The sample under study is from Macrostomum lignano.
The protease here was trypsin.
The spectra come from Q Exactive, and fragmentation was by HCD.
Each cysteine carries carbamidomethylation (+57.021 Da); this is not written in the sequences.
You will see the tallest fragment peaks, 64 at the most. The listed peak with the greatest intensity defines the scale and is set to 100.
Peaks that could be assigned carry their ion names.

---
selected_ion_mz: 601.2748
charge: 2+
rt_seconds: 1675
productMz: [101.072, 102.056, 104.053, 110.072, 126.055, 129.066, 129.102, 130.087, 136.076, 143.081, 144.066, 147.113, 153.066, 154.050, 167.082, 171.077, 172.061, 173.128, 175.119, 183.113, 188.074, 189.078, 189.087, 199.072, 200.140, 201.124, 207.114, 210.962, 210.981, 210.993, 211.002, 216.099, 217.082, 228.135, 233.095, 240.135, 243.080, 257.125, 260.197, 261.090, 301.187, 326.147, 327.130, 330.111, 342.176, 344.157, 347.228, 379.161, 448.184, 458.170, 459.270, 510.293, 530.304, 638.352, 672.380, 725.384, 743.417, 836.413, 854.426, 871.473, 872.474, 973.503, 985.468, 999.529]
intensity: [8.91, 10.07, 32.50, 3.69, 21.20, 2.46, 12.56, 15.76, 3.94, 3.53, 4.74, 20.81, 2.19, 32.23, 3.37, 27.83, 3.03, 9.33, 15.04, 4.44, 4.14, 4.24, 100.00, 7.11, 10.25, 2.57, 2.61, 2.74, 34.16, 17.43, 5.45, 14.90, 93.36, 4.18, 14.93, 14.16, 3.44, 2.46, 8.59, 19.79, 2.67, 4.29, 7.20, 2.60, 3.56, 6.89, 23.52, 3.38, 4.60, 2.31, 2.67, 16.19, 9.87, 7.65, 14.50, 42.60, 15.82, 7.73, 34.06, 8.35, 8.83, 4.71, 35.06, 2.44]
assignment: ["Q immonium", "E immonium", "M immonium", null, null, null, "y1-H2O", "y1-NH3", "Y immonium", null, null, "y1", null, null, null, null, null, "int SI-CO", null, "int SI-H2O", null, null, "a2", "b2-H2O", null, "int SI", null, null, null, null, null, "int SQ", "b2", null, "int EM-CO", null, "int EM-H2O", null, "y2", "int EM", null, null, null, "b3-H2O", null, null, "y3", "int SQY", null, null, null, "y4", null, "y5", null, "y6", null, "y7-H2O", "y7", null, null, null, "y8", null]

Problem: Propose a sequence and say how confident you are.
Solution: SEMESQYSIK (confidence 0.99)

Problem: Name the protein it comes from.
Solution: IF rod domain-containing protein (BOX15_Mlig002432g2, A0A267DRI3), residues 334 to 343 (other genes whose proteins hold it: 3).

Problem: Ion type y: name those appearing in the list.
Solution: y1, y2, y3, y4, y5, y6, y7 and y8.

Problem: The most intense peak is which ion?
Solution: At m/z 189.087: a2, corresponding to the first 2 residues (SE), charge 1+, minus CO.